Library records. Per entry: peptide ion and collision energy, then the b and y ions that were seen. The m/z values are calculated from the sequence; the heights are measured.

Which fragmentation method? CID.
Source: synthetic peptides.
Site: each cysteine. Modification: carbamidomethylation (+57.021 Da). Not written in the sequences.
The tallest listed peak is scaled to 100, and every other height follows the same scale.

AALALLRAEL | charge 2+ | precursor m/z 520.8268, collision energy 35
256.17   14 = b3
261.14   6 = y2
301.19   1 = y5^2
327.20   24 = b4
332.18   11 = y3
355.24   3 = b7^2
390.76   5 = b8^2
393.25   1 = y7^2
440.29   45 = b5
449.79   34 = y8^2
455.28   100 = b9^2
485.31   2 = y9^2
488.28   41 = y4
553.37   30 = b6
601.37   66 = y5
709.47   32 = b7
714.45   42 = y6
780.51   32 = b8
785.49   25 = y7
898.57   7 = y8
909.55   44 = b9
969.61   1 = y9

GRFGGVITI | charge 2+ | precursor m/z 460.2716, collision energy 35
132.10   2 = y1
214.13   1 = b2
233.15   61 = y2
238.12   1 = b5^2
287.66   1 = b6^2
344.20   3 = b7^2
346.23   14 = y3
361.20   1 = b3
394.72   100 = b8^2
418.22   1 = b4
431.76   1 = y8^2
445.30   1 = y4
475.24   1 = b5
502.32   1 = y5
559.34   1 = y6
574.31   25 = b6
687.39   97 = b7
706.41   2 = y7
788.44   39 = b8
862.51   1 = y8

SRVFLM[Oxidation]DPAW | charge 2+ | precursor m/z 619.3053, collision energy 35
205.10   27 = y1
244.14   4 = b2
276.13   5 = y2
302.18   1 = b5^2
343.21   5 = b3
373.19   32 = y3
375.70   1 = b6^2
433.22   2 = b7^2
481.74   11 = b8^2
488.21   41 = y4
490.28   17 = b4
517.26   31 = b9^2
603.36   24 = b5
635.25   13 = y5
748.33   12 = y6
750.40   46 = b6
865.42   41 = b7
895.40   5 = y7
962.48   5 = b8
994.47   7 = y8
1033.51   100 = b9

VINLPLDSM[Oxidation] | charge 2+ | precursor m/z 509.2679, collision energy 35
166.05   3 = y1
213.16   5 = b2
253.09   9 = y2
327.20   17 = b3
368.11   6 = y3
440.29   63 = b4
481.20   28 = y4
537.34   3 = b5
578.25   100 = y5
650.42   16 = b6
691.33   7 = y6
765.45   12 = b7
805.38   7 = y7
852.48   4 = b8
918.46   1 = y8

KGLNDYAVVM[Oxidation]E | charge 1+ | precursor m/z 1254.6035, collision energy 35
394.16   9 = y3
413.25   6 = b4
493.23   11 = y4
528.28   52 = b5
564.27   17 = y5
691.34   26 = b6
727.33   23 = y6
762.38   43 = b7
842.36   6 = y7
861.45   97 = b8
956.40   4 = y8
960.51   100 = b9
1069.49   1 = y9
1107.55   17 = b10
1126.51   31 = y10

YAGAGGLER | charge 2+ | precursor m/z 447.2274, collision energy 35
175.12   1 = y1
235.11   34 = b2
266.15   1 = y5^2
292.13   7 = b3
301.67   1 = y6^2
304.16   2 = y2
330.18   2 = y7^2
363.17   15 = b4
365.70   1 = y8^2
417.25   2 = y3
420.19   4 = b5
474.27   7 = y4
477.21   1 = b6
531.29   38 = y5
590.29   1 = b7
602.33   7 = y6
659.35   100 = y7
719.34   2 = b8
730.38   9 = y8

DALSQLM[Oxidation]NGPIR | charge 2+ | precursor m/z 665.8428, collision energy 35
187.07   1 = b2
288.20   4 = y2
300.16   29 = b3
352.18   1 = y6^2
385.26   60 = y3
387.19   22 = b4
408.72   2 = y7^2
442.28   69 = y4
472.75   3 = y8^2
515.25   18 = b5
516.27   95 = y9^2
556.32   74 = y5
572.81   89 = y10^2
608.33   7 = y11^2
628.33   53 = b6
703.36   93 = y6
775.37   35 = b7
816.44   87 = y7
889.41   34 = b8
944.50   45 = y8
946.43   41 = b9
1031.53   100 = y9
1043.48   1 = b10
1144.61   2 = y10
1156.57   49 = b11

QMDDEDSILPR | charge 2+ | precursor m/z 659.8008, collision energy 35
260.11   7 = b2
272.17   74 = y2
293.19   1 = y5^2
375.13   3 = b3
385.26   100 = y3
415.22   1 = y7^2
490.16   3 = b4
498.34   12 = y4
530.25   3 = y9^2
585.37   26 = y5
595.77   6 = y10^2
619.20   6 = b5
700.40   36 = y6
734.23   6 = b6
821.26   2 = b7
829.44   17 = y7
934.35   14 = b8
944.47   10 = y8
1047.43   19 = b9
1059.50   28 = y9
1144.48   3 = b10
1190.54   8 = y10

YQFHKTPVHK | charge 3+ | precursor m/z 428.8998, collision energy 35
147.11   11 = y1
192.12   1 = y3^2
240.65   7 = y4^2
284.17   4 = y2
288.63   1 = b4^2
291.17   6 = y5^2
292.13   67 = b2
352.68   49 = b5^2
355.22   13 = y6^2
383.24   3 = y3
403.20   100 = b6^2
439.20   5 = b3
451.73   4 = b7^2
480.29   71 = y4
497.29   81 = y8^2
501.26   2 = b8^2
561.31   40 = y9^2
569.79   63 = b9^2
576.26   17 = b4
581.34   18 = y5
704.35   29 = b5
709.44   6 = y6
805.40   4 = b6
846.49   1 = y7
1001.52   2 = b8

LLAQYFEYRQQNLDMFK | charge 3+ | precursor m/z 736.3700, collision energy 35
213.11   1 = y3^2
227.18   11 = b2
294.18   2 = y2
298.21   5 = b3
327.17   1 = y5^2
384.19   1 = y6^2
425.22   5 = y3
426.27   6 = b4
448.22   1 = y7^2
512.25   1 = y8^2
540.25   2 = y4
589.33   9 = b5
590.30   15 = y9^2
592.81   5 = b9^2
653.33   3 = y5
656.84   3 = b10^2
671.83   15 = y10^2
767.38   4 = y6
777.89   3 = b12^2
809.89   62 = y12^2
834.43   1 = b13^2
865.45   3 = b7
891.42   100 = y13^2
891.94   100 = b14^2
895.43   2 = y7
955.45   62 = y14^2
957.46   3 = b15^2
1023.49   4 = y8
1028.51   4 = b8
1031.00   3 = b16^2
1179.59   1 = y9
1184.61   1 = b9
1312.67   1 = b10
1342.66   1 = y10
1440.73   1 = b11

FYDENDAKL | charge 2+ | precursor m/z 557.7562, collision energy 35
260.20   9 = y2
311.14   26 = b2
331.23   8 = y3
345.18   1 = y6^2
402.69   1 = y7^2
426.17   20 = b3
446.26   5 = y4
492.21   29 = b8^2
669.25   3 = b5
689.35   12 = y6
784.28   12 = b6
804.37   100 = y7
855.32   13 = b7
967.44   6 = y8
983.41   9 = b8

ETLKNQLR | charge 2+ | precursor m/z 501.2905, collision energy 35
175.12   25 = y1
231.10   5 = b2
265.66   1 = y4^2
288.20   10 = y2
329.70   16 = y5^2
344.18   2 = b3
357.69   2 = b6^2
386.25   46 = y6^2
414.23   10 = b7^2
416.26   26 = y3
436.77   69 = y7^2
530.30   100 = y4
586.32   4 = b5
658.40   31 = y5
714.38   3 = b6
771.48   18 = y6
827.46   13 = b7
872.53   20 = y7

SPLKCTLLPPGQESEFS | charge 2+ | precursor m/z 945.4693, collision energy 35
298.18   1 = b3
382.16   1 = y3
426.27   1 = b4
457.26   1 = b8^2
469.19   1 = y4
554.32   1 = b10^2
586.30   1 = b5
598.24   1 = y5
687.35   1 = b6
711.38   1 = b13^2
726.29   1 = y6
754.89   1 = b14^2
783.32   1 = y7
796.88   1 = y14^2
800.43   4 = b7
819.41   1 = b15^2
853.43   1 = y15^2
880.37   3 = y8
892.95   2 = b16^2
901.95   1 = y16^2
913.52   100 = b8
977.42   99 = y9
1010.57   2 = b9
1090.51   5 = y10
1107.62   1 = b10
1164.64   1 = b11
1203.59   3 = y11
1292.70   1 = b12
1304.64   1 = y12
1421.75   1 = b13
1464.67   1 = y13
1508.78   1 = b14
1592.76   1 = y14
1637.82   1 = b15
1705.85   1 = y15